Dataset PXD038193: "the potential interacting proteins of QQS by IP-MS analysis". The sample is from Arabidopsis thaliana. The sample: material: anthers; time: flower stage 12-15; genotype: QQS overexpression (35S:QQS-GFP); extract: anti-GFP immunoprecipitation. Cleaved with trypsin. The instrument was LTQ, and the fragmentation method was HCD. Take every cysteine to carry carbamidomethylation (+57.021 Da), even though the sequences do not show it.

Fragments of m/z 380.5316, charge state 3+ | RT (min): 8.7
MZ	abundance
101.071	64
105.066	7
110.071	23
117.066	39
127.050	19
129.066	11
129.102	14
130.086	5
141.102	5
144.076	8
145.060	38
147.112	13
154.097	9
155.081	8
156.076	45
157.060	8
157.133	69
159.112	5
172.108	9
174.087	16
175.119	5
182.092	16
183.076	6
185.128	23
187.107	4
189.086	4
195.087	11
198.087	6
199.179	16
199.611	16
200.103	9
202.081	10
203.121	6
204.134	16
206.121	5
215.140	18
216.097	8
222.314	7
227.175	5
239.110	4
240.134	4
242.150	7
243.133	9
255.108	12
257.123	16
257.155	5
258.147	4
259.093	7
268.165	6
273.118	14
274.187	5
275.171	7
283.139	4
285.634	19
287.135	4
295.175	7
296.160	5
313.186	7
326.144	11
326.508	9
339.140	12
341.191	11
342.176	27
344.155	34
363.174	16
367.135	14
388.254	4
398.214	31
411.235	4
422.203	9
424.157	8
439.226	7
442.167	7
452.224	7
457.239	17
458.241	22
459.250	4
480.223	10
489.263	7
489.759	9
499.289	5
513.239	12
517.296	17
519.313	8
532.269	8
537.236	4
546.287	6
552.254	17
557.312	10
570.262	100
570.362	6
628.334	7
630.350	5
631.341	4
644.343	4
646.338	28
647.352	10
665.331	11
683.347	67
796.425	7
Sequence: GSQAILGDGHGK 99%
PTMs: none | Calculated monoisotopic mass: 1138.5731 Da | Mass error: -0.1 ppm | Matched intensity: 62% | Backbone bonds with an ion: 10 of 11 | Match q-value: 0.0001 | Precursor neutral mass: 1138.573 Da
Assigned peaks:
  147.112 y1
  204.134 y2
  341.191 y3
  398.214 y4
  199.611 y4 2+
  513.239 y5
  257.123 y5 2+
  570.262 y6
  285.634 y6 2+
  683.347 y7
  342.176 y7 2+
  796.425 y8
  145.060 b2
  273.118 b3
  344.155 b4
  457.239 b5
  129.102 y1-H2O
  130.086 y1-NH3
  187.107 y2-NH3
  552.254 y6-H2O
  665.331 y7-H2O
  489.263 y10-H2O 2+
  127.050 b2-H2O
  255.108 b3-H2O
  326.144 b4-H2O
  439.226 b5-H2O
  117.066 a2
  157.133 internal AI-CO
  172.108 internal QA-CO
  185.128 internal AI
  195.087 internal GH
  198.087 internal SQ-H2O
  199.179 internal IL-CO
  200.103 internal QA
  216.097 internal SQ
  227.175 internal IL
  287.135 internal SQA
  313.186 internal QAI
  367.135 internal GDGH
  101.071 Q immonium
  110.071 H immonium